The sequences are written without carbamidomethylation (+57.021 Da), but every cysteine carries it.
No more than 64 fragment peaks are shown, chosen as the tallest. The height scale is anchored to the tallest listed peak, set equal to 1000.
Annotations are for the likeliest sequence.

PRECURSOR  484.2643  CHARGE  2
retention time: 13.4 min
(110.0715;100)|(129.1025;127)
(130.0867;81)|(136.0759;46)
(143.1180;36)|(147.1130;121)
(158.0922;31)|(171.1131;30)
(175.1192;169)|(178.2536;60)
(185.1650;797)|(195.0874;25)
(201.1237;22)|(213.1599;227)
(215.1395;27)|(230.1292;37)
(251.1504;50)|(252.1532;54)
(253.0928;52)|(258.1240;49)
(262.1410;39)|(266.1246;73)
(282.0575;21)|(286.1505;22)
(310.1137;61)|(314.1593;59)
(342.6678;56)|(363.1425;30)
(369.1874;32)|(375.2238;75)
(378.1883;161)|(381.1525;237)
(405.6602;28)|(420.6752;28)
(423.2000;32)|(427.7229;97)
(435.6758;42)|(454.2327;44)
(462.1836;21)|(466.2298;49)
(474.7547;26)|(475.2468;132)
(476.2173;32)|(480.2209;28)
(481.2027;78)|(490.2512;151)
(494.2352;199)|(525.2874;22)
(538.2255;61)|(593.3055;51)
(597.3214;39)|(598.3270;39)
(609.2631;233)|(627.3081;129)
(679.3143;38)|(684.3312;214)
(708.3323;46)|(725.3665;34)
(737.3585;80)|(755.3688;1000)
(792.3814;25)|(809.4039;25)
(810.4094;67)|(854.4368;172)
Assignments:
y1: 147.11
y2: 262.14
y3: 375.22
y4: 490.25
y5: 627.31
y5 2+: 314.16
y6: 684.33
y6 2+: 342.67
y7: 755.37
y7 2+: 378.19
y8: 854.44
y8 2+: 427.72
b2: 213.16
b6: 593.31
y1-H2O: 129.10
y1-NH3: 130.09
y7-H2O: 737.36
a2: 185.17
internal VA-CO: 143.12
internal VA: 171.11
internal GH: 195.09
internal HD: 253.09
internal AGH: 266.12
internal GHD: 310.11
internal AGHD: 381.15
internal GHDL: 423.20
internal HDLD: 481.20
immonium H: 110.07
Peptide matches: {"LVAGHDLDK": "almost certain"}
PTMs: none
Error: +0.6 ppm
Backbone bonds with an ion: 8 of 8
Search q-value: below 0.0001
Source protein: AAA+ ATPase domain-containing protein (Moth_0638, Q2RKS3)
Location: 1185-1193
Precursor neutral mass: 966.514 Da

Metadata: organism=Moorella thermoacetica ATCC 39073. For digestion, trypsin was used. The instrument in this experiment was Orbitrap Fusion Lumos; ions were fragmented by HCD.